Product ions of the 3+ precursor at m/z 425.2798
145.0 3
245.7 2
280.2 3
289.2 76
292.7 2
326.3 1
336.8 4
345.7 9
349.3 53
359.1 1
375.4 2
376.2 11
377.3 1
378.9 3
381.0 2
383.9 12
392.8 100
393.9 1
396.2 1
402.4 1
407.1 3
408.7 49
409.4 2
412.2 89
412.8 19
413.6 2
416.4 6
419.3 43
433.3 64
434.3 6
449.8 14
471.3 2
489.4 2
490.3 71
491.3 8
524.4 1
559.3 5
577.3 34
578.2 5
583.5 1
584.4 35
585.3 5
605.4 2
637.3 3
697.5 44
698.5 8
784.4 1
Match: (tmt)-VAALISGGK(tmt), very high
Modified residues: a TMT 6/10/11-plex tag on the N-terminus and a TMT 6/10/11-plex tag on K9
Elemental formula: C52[13C]8H106N12[15N]2O15
Precursor mass error: +0.4 ppm
Backbone bonds with an ion: 6 of 8
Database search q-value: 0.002
Protein: Diphthine--ammonia ligase (DPH6, Q7L8W6)
Location: 3-11
Precursor neutral mass: 1272.818 Da
Order taken from the database: V1-A3
Explained peaks:
mz,ion
376.2,y1
433.3,y2
490.3,y3
245.7,y3^2+
577.3,y4
289.2,y4^2+
345.7,y5^2+
471.3,b3
584.4,b4
292.7,b4^2+
697.5,b5
349.3,b5^2+
392.8,b6^2+
449.8,b8^2+
559.3,y4-H2O
280.2,y4-H2O^2+
336.8,y5-H2O^2+
383.9,b6-H2O^2+
412.2,b7-H2O^2+
419.3,p-H2O^3+
377.3,y1 13C
434.3,y2 13C
491.3,y3 13C
578.2,y4 13C
585.3,b4 13C
698.5,b5 13C

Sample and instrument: Biological source: Homo sapiens. The peptides result from digestion with trypsin. Mass spectrometer: Orbitrap Fusion Lumos. Fragmentation method: CID. Fragment m/z values are accurate only to about 0.5.